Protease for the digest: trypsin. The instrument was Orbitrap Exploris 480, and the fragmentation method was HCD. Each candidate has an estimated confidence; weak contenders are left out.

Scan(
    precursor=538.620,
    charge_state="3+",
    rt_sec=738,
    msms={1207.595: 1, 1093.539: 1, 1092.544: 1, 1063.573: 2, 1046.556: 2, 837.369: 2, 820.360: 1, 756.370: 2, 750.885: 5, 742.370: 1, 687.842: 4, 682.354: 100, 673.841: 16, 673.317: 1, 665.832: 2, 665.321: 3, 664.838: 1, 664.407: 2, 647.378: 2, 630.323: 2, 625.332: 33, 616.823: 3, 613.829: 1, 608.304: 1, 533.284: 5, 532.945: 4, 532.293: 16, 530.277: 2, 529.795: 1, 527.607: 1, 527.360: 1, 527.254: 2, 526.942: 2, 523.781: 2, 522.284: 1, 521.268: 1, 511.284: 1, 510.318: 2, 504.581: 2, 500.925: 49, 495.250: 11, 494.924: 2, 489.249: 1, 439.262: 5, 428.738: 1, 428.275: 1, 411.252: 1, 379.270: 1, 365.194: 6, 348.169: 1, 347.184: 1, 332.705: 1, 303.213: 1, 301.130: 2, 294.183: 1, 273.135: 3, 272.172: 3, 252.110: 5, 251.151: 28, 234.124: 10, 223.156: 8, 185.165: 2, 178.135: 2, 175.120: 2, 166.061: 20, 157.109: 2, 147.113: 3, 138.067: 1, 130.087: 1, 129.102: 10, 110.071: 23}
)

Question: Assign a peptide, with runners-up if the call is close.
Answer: IHNWGENVHVRPR
Match confidence: 99%

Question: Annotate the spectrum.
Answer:
175.120,y1
272.172,y2
428.275,y3
664.407,y5
332.705,y5++
439.262,y7++
1063.573,y9
532.293,y9++
625.332,y10++
682.354,y11++
750.885,y12++
500.925,y12+++
251.151,b2
365.194,b3
157.109,y1-H2O
411.252,y3-NH3
510.318,y4-NH3
647.378,y5-NH3
1046.556,y9-NH3
523.781,y9-NH3++
616.823,y10-NH3++
673.841,y11-NH3++
742.370,y12-NH3++
347.184,b3-H2O
348.169,b3-NH3
223.156,a2
532.945,p-NH3+++
252.110,HN internal
273.135,NW-CO internal
301.130,NW internal
110.071,immonium H
533.284,p-NH3+++ 13C